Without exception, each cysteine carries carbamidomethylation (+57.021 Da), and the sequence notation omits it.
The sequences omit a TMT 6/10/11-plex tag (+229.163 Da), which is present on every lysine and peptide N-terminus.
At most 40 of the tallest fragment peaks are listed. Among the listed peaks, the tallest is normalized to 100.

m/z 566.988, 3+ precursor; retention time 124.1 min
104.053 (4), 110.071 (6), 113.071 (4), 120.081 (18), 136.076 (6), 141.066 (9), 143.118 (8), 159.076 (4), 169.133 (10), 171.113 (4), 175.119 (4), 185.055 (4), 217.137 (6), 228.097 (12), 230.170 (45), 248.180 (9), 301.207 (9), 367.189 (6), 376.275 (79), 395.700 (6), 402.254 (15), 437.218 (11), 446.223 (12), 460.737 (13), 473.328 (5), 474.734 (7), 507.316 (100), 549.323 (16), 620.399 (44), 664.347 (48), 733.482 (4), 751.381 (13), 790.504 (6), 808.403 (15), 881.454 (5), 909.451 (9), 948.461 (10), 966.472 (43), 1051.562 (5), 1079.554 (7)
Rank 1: ATFDSGTGLLMK [confident]
Mods: only the fixed ones; Formula: C70[13C]8H129N15[15N]2O22S; Calculated mass: 1697.9428 Da; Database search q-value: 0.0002; Taxon: Mus musculus
Peak identities: 376.275 -> y1+ +K; 507.316 -> y2+ +M; 620.399 -> y3+ +L; 733.482 -> y4+ +L; 790.504 -> y5+ +G; 301.207 -> b1+ +A; 402.254 -> b2+ +T; 549.323 -> b3+ +F; 664.347 -> b4+ +D; 751.381 -> b5+ +S; 808.403 -> b6+ +G; 909.451 -> b7+ +T; 966.472 -> b8+ +G; 1079.554 -> b9+ +L; 948.461 -> b8-H2O+; 881.454 -> a7+; 1051.562 -> a9+; 141.066 -> internal-GT-H2O; 143.118 -> internal-GL-CO; 159.076 -> internal-GT; 171.113 -> internal-GL; 104.053 -> immonium M; 120.081 -> immonium F; 230.170 -> intact tag

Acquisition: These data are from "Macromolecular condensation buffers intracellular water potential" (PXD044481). Organism: Mus musculus. The sample: material: primary lung fibroblasts; tmt channels: control, hypoosmotic, hyperosmotic, low temperature, high temperature (duplicates) mixed in one run. The digestion used trypsin. MS instrument: Q Exactive | fragmentation: HCD.